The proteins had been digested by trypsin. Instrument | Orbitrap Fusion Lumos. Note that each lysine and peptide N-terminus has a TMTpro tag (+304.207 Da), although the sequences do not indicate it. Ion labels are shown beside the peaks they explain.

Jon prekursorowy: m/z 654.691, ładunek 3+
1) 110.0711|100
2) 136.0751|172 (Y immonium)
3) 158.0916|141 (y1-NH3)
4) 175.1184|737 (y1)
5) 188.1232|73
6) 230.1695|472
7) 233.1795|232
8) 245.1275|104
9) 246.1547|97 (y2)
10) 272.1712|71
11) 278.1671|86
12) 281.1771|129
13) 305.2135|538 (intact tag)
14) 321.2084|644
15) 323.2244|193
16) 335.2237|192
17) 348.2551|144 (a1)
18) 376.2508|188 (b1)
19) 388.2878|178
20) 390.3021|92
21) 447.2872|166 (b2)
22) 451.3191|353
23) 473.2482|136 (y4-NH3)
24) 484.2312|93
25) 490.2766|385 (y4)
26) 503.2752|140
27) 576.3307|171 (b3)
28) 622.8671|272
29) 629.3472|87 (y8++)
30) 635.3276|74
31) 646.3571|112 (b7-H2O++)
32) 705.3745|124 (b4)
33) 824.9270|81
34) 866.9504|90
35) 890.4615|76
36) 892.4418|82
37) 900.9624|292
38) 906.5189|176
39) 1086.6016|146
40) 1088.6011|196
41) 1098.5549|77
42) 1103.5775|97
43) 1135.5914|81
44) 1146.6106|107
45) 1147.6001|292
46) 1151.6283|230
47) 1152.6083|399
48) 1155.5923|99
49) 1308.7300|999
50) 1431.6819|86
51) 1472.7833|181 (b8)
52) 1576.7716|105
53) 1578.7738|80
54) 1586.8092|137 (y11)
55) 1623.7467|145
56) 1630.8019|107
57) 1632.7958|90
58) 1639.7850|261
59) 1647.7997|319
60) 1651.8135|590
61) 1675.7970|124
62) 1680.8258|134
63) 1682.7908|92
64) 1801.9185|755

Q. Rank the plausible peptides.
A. {"AAEEGKDYPFAR": 0.99}

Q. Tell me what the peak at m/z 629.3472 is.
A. Assignment for m/z 629.3472: y8++, i.e. the last 8 residues (GKDYPFAR), charge 2+.